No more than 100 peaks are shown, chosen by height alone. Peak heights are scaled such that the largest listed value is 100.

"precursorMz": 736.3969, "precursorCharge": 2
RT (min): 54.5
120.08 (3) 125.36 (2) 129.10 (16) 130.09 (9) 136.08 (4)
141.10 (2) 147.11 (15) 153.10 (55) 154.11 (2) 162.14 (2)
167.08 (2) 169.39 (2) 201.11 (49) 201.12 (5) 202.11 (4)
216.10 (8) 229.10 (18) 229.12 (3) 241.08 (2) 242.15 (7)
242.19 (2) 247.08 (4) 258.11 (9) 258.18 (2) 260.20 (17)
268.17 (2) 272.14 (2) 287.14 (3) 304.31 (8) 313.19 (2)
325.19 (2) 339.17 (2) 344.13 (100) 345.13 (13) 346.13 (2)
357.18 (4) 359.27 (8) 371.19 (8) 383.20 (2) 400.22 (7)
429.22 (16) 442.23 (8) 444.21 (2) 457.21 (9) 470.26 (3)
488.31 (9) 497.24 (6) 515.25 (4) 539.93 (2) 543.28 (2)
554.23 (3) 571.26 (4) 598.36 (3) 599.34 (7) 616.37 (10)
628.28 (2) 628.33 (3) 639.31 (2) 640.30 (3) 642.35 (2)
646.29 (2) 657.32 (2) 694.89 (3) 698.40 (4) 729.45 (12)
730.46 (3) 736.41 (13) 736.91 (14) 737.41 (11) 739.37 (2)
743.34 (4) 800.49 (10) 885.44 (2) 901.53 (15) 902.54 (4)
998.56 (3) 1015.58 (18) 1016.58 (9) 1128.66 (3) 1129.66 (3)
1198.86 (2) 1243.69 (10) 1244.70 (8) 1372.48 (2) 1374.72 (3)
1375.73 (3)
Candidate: PMDINTALQEVLK, 0.99
Formula: C64H110N16O21S; Theoretical neutral mass: 1470.7752 Da; Precursor mass error: +2.7 ppm; Cleavages seen: 11 of 12; Taxon: Exaiptasia diaphana; Neutral mass: 1470.779 Da
Peak labels: [(344.13, "b3"), (201.11, "a2"), (1015.58, "y9"), (229.10, "b2"), (260.20, "y2"), (429.22, "a4"), (129.10, "y1-H2O"), (901.53, "y8"), (147.11, "y1"), (345.13, "b3 isotope"), (729.45, "y6"), (1243.69, "y11"), (800.49, "y7"), (616.37, "y5"), (1016.58, "y9 isotope"), (457.21, "b4"), (258.11, "int. QE"), (488.31, "y4"), (130.09, "y1-NH3"), (371.19, "int. LQE"), (359.27, "y3"), (1244.70, "y11 isotope"), (216.10, "int. NT"), (442.23, "int. ALQE"), (599.34, "y5-NH3"), (400.22, "int. INTA"), (242.15, "int. LQ"), (201.12, "int. DI-CO"), (247.08, "int. MD"), (202.11, "a2 isotope"), (902.54, "y8 isotope"), (571.26, "b5"), (743.34, "b7"), (357.18, "int. QEV"), (287.14, "int. NTA"), (598.36, "y5-H2O"), (1129.66, "y10 isotope"), (998.56, "y9-NH3"), (1128.66, "y10"), (470.26, "int. LQEV"), (229.12, "int. DI"), (730.46, "y6 isotope"), (554.23, "b5-NH3"), (444.21, "int. DINT"), (242.19, "y2-H2O"), (313.19, "int. ALQ"), (339.17, "int. QEV-H2O")]

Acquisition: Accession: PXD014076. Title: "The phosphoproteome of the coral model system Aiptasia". The specimen is from Exaiptasia diaphana. Sample conditions: material: whole anemones; extract: TiO2 phosphopeptide enrichment after high pH fractionation. Digestion was done with trypsin. The spectra were recorded with HCD fragmentation.